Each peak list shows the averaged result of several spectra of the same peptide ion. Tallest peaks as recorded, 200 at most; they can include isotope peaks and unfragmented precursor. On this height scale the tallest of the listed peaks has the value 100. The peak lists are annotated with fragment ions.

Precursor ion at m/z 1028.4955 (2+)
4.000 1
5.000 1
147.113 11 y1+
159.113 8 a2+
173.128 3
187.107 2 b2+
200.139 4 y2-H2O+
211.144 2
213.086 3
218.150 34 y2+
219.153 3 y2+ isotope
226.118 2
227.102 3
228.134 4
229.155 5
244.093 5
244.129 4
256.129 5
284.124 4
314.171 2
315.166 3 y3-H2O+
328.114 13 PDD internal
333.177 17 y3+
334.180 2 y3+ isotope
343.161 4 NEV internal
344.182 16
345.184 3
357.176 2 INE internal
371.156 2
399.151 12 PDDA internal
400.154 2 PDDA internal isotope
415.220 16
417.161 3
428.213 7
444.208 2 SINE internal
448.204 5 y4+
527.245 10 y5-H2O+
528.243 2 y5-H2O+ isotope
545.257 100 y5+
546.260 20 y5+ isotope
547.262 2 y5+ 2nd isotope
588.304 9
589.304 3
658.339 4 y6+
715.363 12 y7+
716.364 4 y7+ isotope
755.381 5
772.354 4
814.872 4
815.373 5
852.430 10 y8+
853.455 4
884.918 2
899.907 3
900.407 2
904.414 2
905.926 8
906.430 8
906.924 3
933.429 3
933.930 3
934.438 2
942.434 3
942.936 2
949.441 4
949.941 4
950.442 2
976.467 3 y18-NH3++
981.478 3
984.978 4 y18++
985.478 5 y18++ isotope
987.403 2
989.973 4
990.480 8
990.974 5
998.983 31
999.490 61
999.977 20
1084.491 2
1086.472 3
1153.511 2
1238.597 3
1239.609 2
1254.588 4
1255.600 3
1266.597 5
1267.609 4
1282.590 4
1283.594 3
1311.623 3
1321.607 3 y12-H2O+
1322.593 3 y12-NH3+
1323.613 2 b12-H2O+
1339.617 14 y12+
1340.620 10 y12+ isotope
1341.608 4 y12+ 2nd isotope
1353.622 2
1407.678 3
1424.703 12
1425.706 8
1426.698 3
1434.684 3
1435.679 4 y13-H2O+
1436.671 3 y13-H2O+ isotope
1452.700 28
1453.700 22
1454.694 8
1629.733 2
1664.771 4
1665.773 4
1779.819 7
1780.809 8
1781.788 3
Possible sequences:
1) SVCISINEVVC[Carbamidomethyl]HGIPDDAK | 0.98
Modifications: carbamidomethylation on C11
Intensity explained: 42%
Protein match: Methionine aminopeptidase (map, P0AE18)
Location: 68-86
Organism: Escherichia coli

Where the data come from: Taxonomy: Escherichia coli. MS/MS fragmentation: HCD.